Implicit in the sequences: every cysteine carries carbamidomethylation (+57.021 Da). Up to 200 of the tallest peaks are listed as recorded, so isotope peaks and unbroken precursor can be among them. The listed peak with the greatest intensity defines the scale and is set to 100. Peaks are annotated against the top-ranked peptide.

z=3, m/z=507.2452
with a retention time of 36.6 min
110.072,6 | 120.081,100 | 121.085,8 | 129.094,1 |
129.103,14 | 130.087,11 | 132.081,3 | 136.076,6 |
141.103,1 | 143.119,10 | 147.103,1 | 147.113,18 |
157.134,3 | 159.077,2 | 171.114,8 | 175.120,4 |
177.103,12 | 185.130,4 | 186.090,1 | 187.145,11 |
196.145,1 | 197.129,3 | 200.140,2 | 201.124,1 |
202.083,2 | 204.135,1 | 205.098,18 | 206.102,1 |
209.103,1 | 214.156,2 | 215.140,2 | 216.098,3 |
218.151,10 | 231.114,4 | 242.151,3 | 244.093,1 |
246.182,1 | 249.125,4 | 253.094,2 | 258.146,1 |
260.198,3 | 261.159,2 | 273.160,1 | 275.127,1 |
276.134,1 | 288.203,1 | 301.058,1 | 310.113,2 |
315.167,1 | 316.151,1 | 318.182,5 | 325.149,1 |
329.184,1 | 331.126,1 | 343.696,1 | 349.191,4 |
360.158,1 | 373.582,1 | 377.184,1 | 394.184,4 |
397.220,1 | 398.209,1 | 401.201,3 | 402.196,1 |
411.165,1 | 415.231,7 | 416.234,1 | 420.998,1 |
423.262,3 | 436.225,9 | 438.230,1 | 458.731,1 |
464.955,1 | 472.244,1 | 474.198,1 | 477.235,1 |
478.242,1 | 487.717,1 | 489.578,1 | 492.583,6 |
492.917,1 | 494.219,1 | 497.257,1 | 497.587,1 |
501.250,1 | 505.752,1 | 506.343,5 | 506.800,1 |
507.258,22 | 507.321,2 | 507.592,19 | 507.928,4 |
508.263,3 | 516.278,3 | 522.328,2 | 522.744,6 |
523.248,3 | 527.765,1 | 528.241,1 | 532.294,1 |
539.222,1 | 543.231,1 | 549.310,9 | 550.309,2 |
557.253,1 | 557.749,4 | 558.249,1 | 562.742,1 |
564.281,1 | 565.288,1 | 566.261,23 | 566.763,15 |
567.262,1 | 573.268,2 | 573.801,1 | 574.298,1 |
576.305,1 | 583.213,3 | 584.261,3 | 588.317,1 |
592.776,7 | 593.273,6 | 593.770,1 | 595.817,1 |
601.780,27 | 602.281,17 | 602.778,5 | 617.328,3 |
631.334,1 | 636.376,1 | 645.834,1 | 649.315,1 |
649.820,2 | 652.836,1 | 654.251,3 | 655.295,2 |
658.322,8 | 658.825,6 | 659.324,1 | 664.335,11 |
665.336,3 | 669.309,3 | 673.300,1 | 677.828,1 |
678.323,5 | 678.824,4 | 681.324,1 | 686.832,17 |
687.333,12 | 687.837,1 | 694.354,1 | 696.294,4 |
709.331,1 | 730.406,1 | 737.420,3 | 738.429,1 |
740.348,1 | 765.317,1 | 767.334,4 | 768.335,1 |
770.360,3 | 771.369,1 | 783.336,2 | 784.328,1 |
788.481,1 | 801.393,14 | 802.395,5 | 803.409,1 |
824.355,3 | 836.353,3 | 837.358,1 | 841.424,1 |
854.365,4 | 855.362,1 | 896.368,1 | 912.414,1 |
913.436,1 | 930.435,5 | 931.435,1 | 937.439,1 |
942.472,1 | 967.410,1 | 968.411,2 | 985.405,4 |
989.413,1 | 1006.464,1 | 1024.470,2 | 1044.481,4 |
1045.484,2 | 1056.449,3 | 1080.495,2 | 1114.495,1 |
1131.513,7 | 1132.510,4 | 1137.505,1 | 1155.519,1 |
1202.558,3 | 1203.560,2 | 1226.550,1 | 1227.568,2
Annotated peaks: 147.113 y1 +K, 218.151 y2 +A, 349.191 y3 +M, 436.225 y4 +S, 549.310 y5 +L, 664.335 y6 +D, 801.393 y7 +H, 401.201 y7(2+), 930.435 y8 +E, 1044.481 y9 +N, 522.744 y9(2+), 1131.513 y10 +S, 566.261 y10(2+), 1202.558 y11 +A, 601.780 y11(2+), 658.322 y12(2+) +L, 686.832 y13(2+) +G, 205.098 b2 +FG, 318.182 b3 +L, 129.103 y1-H2O, 130.087 y1-NH3, 200.140 y2-H2O, 201.124 y2-NH3, 1114.495 y10-NH3, 557.253 y10-H2O(2+), 557.749 y10-NH3(2+), 592.776 y11-H2O(2+), 649.315 y12-H2O(2+), 677.828 y13-H2O(2+), 678.323 y13-NH3(2+), 573.268 b6-NH3, 177.103 a2, 143.119 GL-CO internal, 157.134 LA-CO internal, 159.077 AS internal, 171.114 GL internal, 185.130 LA internal, 202.083 SN internal, 216.098 NE-CO internal, 242.151 GLA internal, 244.093 NE internal, 253.094 HD internal, 316.151 DLS internal, 329.184 GLAS internal, 331.126 SNE internal, 110.072 imm. H, 120.081 imm. F, 121.085 imm. F+i, 206.102 b2+i, 523.248 y9(2+)+i, 550.309 y5+i, 558.249 y10-NH3(2+)+i, 566.763 y10(2+)+i, 567.262 y10(2+)+2i, 593.273 y11-H2O(2+)+i, 593.770 y11-H2O(2+)+2i, 602.281 y11(2+)+i, 602.778 y11(2+)+2i, 658.825 y12(2+)+i, 659.324 y12(2+)+2i, 665.336 y6+i, 678.824 y13-NH3(2+)+i, 687.333 y13(2+)+i, 687.837 y13(2+)+2i, 802.395 y7+i, 931.435 y8+i, 1045.484 y9+i, 1132.510 y10+i, 1203.560 y11+i
Proposed peptide: FGLASNEHDLSMAK
Probability correct: 90%
Competing matches: none in contention
Modifications: none
Chemical formula: C65H102N18O22S
Calculated mass: 1518.7137 Da
Backbone bonds with an ion: 13 of 13
From protein: DCC-interacting protein 13-beta (APPL2, Q8NEU8)
Residues: 133-146

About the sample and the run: The analysed material came from Homo sapiens. Method used for fragmentation: HCD.